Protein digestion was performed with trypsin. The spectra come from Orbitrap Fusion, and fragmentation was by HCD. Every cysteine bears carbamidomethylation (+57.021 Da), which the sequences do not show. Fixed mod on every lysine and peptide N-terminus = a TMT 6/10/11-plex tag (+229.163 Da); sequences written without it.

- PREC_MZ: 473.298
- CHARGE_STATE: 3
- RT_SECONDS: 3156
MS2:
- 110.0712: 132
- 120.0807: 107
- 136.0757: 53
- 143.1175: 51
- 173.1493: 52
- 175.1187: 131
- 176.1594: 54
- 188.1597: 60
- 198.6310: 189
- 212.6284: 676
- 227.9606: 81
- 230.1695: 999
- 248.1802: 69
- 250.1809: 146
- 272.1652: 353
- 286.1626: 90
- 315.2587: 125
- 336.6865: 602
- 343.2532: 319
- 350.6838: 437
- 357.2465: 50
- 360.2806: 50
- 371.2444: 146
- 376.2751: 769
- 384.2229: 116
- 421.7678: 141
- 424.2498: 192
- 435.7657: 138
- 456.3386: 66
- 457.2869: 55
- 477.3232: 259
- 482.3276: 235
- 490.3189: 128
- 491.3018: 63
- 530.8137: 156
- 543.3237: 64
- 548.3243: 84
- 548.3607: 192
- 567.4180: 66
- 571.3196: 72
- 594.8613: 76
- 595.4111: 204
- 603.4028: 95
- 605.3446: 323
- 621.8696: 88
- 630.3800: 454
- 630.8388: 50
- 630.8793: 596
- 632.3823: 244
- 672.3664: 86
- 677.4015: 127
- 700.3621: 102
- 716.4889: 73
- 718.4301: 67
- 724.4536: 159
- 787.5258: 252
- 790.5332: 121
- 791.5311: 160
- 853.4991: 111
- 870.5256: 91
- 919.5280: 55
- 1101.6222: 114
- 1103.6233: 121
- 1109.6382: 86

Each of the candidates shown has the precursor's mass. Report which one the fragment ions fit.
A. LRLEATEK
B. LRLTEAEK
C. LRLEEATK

C, i.e. LRLEEATK. Ion types: b and y; matched: 7 for A, 7 for B and 10 for C.

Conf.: firm, 99%
Peak annotations:
376.28 y1 +K
477.32 y2 +T
548.36 y3 +A
677.40 y4 +E
919.53 y6 +LE
343.25 b1 +L
250.18 b2(2+) +R
371.24 b4(2+) +LE
870.53 b5 +E
435.77 b5(2+)
482.33 b2-17
595.41 b3-17
724.45 b4-17
853.50 b5-17
315.26 a1
230.17 whole tag